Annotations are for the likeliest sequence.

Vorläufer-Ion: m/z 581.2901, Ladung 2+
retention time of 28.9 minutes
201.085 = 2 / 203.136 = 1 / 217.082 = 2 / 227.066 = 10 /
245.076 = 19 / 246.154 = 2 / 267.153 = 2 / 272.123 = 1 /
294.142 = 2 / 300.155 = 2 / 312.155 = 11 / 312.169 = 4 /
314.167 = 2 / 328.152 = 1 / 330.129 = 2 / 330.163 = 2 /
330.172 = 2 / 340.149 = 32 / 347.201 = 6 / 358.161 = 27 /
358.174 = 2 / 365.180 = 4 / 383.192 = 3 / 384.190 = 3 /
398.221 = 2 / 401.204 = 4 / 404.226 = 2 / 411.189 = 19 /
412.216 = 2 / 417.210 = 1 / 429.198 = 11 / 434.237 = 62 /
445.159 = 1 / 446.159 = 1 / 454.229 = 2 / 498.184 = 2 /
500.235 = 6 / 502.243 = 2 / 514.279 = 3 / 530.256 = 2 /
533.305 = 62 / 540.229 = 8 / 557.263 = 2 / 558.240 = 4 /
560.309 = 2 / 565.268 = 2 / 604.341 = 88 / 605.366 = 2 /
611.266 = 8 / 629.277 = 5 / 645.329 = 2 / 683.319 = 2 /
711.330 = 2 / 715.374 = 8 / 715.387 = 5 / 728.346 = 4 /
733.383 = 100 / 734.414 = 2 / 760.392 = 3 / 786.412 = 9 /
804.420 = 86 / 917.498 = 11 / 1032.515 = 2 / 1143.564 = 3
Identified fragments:
- y2 +AR, 246.154
- y3 +T, 347.201
- y4 +S, 434.237
- y5 +V, 533.305
- y5++, 267.153
- y6 +A, 604.341
- y7 +E, 733.383
- y8 +A, 804.420
- y9 +L, 917.498
- b2 +ED, 245.076
- b3 +L, 358.161
- b4 +A, 429.198
- b5 +E, 558.240
- b6 +A, 629.277
- b7 +V, 728.346
- y4-NH3, 417.210
- y7-H2O, 715.374
- y8-H2O, 786.412
- b2-H2O, 227.066
- b3-H2O, 340.149
- b4-H2O, 411.189
- b5-H2O, 540.229
- b6-H2O, 611.266
- a2, 217.082
- a3, 330.163
- a4, 401.204
- int AE, 201.085
- int AEA, 272.123
- int DLA, 300.155
Interpretation: EDLAEAVSTAR
Certainty: 0.99
Modified residues: none | Monoisotopic mass: 1160.5673 Da | Precursor error: -1.4 ppm | Explained intensity: 87% | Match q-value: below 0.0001 | From protein: Biotin carboxylase (CCNA_01961, A0A0H3CAS3) | Position in protein: 175-185 | Organism: Caulobacter vibrioides

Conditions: Sample organism: Caulobacter vibrioides NA1000. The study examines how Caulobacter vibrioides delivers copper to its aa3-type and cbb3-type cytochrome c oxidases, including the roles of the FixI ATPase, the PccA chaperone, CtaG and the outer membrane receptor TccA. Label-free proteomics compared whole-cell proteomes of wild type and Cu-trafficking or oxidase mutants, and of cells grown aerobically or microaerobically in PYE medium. Sample details: strain: NA1000; material: whole cells. Proteins were digested with trypsin. Analysis was carried out on timsTOF Pro.